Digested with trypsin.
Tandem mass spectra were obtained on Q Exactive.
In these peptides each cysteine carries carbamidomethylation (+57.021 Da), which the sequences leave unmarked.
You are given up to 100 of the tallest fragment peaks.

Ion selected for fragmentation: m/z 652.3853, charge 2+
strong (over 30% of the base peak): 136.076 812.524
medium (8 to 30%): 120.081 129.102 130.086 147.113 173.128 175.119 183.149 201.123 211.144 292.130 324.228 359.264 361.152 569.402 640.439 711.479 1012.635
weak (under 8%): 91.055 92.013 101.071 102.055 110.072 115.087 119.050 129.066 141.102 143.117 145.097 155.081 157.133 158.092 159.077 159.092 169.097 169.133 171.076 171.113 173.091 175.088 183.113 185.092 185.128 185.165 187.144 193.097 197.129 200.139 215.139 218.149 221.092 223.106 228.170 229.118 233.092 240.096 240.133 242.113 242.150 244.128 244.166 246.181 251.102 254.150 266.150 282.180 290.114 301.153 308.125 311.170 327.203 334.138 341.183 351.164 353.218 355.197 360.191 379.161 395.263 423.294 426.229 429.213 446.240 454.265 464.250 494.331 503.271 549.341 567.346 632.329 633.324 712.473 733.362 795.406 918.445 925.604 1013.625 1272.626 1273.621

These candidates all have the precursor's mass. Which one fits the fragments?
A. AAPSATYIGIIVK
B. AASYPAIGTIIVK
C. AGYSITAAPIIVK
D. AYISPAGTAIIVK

C fits best.

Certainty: 99%
Interpreted peaks:
101.071: a2
129.066: b2
129.102: y1-H2O
130.086: y1-NH3
136.076: imm Y
141.102: AP-CO internal
145.097: TA-CO internal
147.113: y1
155.081: TA-H2O internal
169.097: AP internal
173.091: TA internal
173.128: SI-CO internal
183.113: SI-H2O internal
183.149: PI-CO internal
187.144: IT-CO internal
193.097: GY-CO internal
197.129: IT-H2O internal
201.123: SI internal
211.144: PI internal
215.139: IT internal
221.092: GY internal
223.106: YS-CO internal
228.170: y2-H2O
233.092: YS-H2O internal
240.133: AAP internal
244.128: TAA internal
246.181: y2
251.102: YS internal
282.180: API internal
290.114: GYS-H2O internal
292.130: b3
308.125: GYS internal
324.228: PII internal
341.183: TAAP internal
351.164: a4
353.218: AAPI internal
359.264: y3
361.152: b4-H2O
379.161: b4
395.263: APII internal
423.294: PIIV internal
569.402: y5
640.439: y6
711.479: y7
812.524: y8
925.604: y9
1012.635: y10